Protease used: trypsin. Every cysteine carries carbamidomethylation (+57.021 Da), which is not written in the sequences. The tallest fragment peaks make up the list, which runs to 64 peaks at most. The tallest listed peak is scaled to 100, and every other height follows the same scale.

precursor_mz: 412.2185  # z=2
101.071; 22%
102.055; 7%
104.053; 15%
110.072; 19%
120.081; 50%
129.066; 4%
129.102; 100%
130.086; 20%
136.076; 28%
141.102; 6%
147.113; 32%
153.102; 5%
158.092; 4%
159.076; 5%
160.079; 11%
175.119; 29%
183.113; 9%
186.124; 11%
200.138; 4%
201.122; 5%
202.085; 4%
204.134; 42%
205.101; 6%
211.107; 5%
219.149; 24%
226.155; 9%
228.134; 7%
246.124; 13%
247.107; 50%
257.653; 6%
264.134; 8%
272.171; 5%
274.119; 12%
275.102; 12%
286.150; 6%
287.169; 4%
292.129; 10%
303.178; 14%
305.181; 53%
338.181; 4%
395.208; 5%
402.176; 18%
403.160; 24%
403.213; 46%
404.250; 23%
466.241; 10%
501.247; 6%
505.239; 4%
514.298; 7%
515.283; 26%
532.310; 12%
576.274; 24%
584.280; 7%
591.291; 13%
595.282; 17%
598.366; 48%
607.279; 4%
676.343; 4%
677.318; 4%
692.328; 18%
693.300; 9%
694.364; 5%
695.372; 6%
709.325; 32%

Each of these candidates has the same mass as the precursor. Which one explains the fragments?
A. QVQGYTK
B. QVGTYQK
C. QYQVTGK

C

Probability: 0.99
Identified fragments: y1 (147.113), y2 (204.134), y3 (305.181), y4 (404.250), y5 (532.310), y6 (695.372), b2 (292.129), b6 (677.318), y1-H2O (129.102), y1-NH3 (130.086), y2-H2O (186.124), y3-H2O (287.169), y5-H2O (514.298), y5-NH3 (515.283), y5-H2O++ (257.653), b2-H2O (274.119), b2-NH3 (275.102), b3-H2O (402.176), b3-NH3 (403.160), b4-H2O (501.247), a1 (101.071), a2 (264.134), prec-H2O++ (403.213), TG internal (159.076), VT-H2O internal (183.113), QV-CO internal (200.138), VT internal (201.122), QV internal (228.134), Y immonium (136.076)